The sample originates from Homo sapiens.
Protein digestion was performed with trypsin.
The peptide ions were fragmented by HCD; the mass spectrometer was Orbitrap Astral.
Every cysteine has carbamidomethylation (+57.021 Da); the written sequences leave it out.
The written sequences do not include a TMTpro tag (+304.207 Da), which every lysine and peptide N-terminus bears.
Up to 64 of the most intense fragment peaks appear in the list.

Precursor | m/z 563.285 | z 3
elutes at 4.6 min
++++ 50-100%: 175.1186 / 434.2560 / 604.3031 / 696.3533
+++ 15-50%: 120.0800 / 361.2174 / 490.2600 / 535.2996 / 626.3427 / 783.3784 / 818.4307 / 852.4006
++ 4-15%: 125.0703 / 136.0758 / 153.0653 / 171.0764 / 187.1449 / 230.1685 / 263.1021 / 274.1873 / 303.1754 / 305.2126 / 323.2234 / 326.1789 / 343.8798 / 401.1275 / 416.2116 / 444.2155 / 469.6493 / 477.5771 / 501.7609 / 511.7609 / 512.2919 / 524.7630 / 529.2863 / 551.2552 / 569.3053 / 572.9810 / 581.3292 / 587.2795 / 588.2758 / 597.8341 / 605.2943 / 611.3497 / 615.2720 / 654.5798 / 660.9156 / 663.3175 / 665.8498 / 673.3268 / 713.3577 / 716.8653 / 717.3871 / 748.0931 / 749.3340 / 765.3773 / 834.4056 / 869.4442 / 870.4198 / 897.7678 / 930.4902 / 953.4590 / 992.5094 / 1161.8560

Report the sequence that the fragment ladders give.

The precursor, m/z 563.285 with charge state 3+, has neutral mass 1686.833 Da.

From the C-terminus, the y series, with water plus one proton (19.018) as its origin:
y1 175.1186: +156.1008 = R
y2 274.1873: +99.0687 = V
y3 361.2174: +87.0301 = S
y4 490.2600: +129.0426 = E
y5 604.3031: +114.0431 = N
y6 717.3871: +113.0840 = L/I
y7 818.4307: +101.0436 = T
y9 992.5094: +174.0787 = a mass that would fit S + S
From the last y ion to the whole peptide (MH+): 695.33 = an unresolved gap

The b series is read from the N-terminus and starts from a proton (1.007):
b1 434.2560: +433.2487 = E with the terminal +304.21
b2 581.3292: +147.0732 = F
b3 696.3533: +115.0241 = D
b4 783.3784: +87.0251 = S
b5 870.4198: +87.0414 = S

Answer: the peptide is EFDSSTLNESVR, with calculated mass 1686.839 Da. Telling L from I takes more than these masses.

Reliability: high
Fragment annotation: immonium F at 120.0800, y1 at 175.1186, int(FD) at 263.1021, y2 at 274.1873, cleaved tag at 305.2126, y3 at 361.2174, int(STLN) at 416.2116, b1 at 434.2560, y4 at 490.2600, b2 at 581.3292, y5-NH3 at 587.2795, y5 at 604.3031, b3 at 696.3533, y6 at 717.3871, b4-H2O at 765.3773, b4 at 783.3784, y7 at 818.4307, b5-H2O at 852.4006, b5 at 870.4198, b6-H2O at 953.4590, y9 at 992.5094